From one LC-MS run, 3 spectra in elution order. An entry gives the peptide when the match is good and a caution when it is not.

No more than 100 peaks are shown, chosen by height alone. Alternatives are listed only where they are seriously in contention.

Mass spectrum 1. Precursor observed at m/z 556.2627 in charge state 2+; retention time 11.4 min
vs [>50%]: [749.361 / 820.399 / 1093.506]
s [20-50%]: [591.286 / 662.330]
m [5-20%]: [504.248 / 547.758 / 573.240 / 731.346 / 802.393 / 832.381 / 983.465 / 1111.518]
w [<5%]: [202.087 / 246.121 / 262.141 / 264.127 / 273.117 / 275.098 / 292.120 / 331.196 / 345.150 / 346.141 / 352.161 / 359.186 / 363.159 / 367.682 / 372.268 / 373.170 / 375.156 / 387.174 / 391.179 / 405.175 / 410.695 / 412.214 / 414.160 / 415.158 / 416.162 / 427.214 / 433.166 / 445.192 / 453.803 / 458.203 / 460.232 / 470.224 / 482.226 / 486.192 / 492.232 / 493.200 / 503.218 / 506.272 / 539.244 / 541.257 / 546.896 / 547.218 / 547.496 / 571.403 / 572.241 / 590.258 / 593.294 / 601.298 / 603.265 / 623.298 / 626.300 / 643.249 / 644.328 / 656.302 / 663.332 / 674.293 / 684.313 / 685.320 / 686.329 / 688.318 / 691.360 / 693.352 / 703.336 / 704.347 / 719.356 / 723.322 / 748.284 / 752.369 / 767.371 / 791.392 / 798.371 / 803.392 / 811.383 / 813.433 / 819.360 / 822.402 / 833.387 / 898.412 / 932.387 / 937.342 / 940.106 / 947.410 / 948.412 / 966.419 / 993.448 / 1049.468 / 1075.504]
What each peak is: y2 +DK (262.141); y3 +E (391.179); y6 +ASL (662.330); y7 +S (749.361); y8 +A (820.399); y9 +Y (983.465); y9++ (492.232); y3-H2O (373.170); y7-H2O (731.346); y8-H2O (802.393); b2-NH3 (275.098); b3-H2O (345.150); b3-NH3 (346.141); b4-NH3 (433.166); b5-H2O (503.218); b6-H2O (590.258); b7-H2O (703.336); b8-H2O (832.381); b9-H2O (947.410); precursor (1111.518); int(SLED) (445.192); y6 isotope (663.332); y8-H2O isotope (803.392); b8-H2O isotope (833.387)
Best hit: QYASASLEDK
Probability: 99%
Other possibilities: none
Modifications: none
Intensity explained: 49%
Organism: Periconia digitata

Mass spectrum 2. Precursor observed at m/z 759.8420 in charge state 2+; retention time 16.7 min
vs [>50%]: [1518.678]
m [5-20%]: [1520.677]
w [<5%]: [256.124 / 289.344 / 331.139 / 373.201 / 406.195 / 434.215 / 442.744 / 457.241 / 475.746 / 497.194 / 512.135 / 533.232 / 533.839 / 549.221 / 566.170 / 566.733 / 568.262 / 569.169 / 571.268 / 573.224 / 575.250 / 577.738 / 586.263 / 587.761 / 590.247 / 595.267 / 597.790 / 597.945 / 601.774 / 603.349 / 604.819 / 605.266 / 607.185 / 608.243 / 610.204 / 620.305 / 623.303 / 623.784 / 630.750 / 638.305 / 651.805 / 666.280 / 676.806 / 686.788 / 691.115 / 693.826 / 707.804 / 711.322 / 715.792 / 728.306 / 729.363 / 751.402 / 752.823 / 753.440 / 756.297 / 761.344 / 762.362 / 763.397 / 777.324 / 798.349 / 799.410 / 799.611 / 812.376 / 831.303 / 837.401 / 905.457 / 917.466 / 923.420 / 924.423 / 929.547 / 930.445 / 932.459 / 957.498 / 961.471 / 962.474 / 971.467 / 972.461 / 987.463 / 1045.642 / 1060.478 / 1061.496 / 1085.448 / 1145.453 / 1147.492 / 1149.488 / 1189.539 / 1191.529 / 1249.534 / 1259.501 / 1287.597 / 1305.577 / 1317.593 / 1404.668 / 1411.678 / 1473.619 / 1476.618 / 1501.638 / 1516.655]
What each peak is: y6 (763.397); y7 +C(cam) (923.420); y8 +H (1060.478); y9 +E (1189.539); y9++ (595.267); y10++ +L (651.805); b6 (756.297); b9 +PYE (1145.453); b9++ (573.224); b10 +N (1259.501); b11++ +L (686.788); y6-H2O++ (373.201); y9-H2O++ (586.263); y11-NH3++ (693.826); a6 (728.306); y7 isotope (924.423)
Best hit: DTLEHC(cam)PYENLK
Probability: 60%
Other possibilities: none

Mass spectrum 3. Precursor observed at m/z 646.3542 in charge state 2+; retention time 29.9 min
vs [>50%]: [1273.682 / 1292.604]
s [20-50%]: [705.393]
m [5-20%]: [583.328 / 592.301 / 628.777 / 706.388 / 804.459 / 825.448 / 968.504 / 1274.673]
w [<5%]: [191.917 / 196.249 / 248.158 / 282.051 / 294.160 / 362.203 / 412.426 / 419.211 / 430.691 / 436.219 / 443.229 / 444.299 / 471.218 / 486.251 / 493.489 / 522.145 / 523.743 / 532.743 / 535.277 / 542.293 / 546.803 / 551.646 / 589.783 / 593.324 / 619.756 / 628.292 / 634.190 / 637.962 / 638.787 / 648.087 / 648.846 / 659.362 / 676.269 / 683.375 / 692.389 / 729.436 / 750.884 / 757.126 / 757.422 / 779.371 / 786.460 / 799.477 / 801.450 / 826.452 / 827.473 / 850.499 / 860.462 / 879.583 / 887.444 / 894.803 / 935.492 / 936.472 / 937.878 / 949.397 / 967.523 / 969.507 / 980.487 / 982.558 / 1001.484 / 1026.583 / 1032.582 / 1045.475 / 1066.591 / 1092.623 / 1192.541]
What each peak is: y2 +TK (248.158); y4 +GM (436.219); y7 +LGV (705.393); y8 +V (804.459); y9 +Y (967.523); y10 +V (1066.591); b7 (757.422); b4-NH3 (471.218); b6-NH3 (683.375)
Best hit: QPVYVLGVGMTK
Probability: 99%
Other possibilities: none
Modifications: none
Intensity explained: 12%
Organism: Periconia digitata

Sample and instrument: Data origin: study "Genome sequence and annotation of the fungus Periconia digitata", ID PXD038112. Species of origin: Periconia digitata. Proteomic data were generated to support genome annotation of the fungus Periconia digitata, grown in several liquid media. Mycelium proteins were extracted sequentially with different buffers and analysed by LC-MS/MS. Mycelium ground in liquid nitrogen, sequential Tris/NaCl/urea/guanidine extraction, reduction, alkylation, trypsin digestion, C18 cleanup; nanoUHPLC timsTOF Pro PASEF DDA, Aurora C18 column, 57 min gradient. Experimental condition: strain: Y3 (CNCM I-4278); material: mycelium. The peptides come from proteins digested with trypsin. Which instrument? timsTOF Pro.